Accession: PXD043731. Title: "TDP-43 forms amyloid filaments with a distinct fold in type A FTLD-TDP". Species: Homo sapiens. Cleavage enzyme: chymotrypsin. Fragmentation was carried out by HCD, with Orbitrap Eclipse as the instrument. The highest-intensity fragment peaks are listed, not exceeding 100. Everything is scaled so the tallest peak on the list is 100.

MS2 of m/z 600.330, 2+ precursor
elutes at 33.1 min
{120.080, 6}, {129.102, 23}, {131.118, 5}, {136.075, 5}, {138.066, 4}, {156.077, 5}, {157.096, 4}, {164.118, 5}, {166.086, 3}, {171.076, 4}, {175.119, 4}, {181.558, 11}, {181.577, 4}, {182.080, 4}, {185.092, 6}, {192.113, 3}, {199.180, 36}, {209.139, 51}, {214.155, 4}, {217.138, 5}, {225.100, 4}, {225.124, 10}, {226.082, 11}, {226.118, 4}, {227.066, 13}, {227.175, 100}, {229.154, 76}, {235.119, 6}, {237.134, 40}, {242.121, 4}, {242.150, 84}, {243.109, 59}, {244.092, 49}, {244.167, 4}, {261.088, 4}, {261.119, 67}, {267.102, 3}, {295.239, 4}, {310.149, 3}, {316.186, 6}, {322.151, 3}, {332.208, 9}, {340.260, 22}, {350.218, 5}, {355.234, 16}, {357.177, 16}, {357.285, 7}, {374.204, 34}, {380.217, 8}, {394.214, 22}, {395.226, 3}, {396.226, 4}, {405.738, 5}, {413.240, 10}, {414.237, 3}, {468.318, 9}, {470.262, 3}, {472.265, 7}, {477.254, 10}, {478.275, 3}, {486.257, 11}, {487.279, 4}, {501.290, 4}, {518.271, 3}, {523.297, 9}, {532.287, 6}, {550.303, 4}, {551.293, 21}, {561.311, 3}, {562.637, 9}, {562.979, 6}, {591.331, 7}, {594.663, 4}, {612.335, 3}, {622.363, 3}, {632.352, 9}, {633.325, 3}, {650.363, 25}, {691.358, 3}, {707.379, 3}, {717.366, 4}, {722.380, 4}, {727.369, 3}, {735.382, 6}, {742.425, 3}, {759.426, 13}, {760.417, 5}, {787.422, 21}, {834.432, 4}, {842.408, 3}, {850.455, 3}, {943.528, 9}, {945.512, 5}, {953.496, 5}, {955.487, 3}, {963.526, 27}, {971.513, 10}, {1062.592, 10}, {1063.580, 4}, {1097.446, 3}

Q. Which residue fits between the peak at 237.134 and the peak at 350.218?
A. Between the peaks lies a gap of 113.084, matching leucine or isoleucine (L/I), for which the residue mass is 113.084.

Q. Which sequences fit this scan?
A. HVLQTAHPSPL, probability 0.99

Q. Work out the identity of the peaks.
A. 209.139 = a2+, 229.154 = y2+, 237.134 = b2+, 310.149 = int TAH, 316.186 = y3+, 322.151 = int HPS, 332.208 = b3-H2O+, 350.218 = b3+, 394.214 = b7++, 395.226 = y4-H2O+, 413.240 = y4+, 414.237 = int LQTA, 477.254 = b9-H2O++, 478.275 = b4+, 486.257 = b9++, 532.287 = y5-H2O+, 550.303 = y5+, 561.311 = b5-H2O+, 591.331 = precursor-H2O++, 622.363 = a6+, 632.352 = b6-H2O+, 650.363 = b6+, 722.380 = y7+, 759.426 = a7+, 787.422 = b7+, 945.512 = y9-H2O+, 953.496 = b9-H2O+, 963.526 = y9+, 971.513 = b9+, 1062.592 = y10+